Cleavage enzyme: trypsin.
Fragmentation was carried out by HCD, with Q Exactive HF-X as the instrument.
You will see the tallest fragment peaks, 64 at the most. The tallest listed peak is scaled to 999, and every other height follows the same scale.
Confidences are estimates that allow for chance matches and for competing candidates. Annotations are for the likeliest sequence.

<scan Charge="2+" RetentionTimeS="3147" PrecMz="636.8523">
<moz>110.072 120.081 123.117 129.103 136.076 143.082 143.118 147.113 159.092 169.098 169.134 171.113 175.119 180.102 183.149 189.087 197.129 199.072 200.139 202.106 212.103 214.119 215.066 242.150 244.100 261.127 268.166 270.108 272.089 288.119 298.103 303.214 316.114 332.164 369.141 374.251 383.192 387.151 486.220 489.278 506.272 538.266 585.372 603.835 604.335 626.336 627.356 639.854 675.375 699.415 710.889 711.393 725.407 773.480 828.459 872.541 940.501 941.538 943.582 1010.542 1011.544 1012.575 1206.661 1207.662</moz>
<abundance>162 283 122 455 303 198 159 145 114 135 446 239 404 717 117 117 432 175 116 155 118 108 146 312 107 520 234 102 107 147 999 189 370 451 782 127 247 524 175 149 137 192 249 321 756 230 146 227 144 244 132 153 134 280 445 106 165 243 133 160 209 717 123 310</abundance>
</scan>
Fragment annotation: 175.119 y1, 197.129 b2-CH4SO, 261.127 b2, 268.166 b3-CH4SO, 332.164 b3, 585.372 y5, 699.415 y6, 828.459 y7, 941.538 y8, 1012.575 y9
Proposed peptide: LM(+15.99)AIENPTLVR
Posterior probability: 0.99
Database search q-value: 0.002 | Measured neutral mass: 1271.690 Da | Termini: one end was not made by the enzyme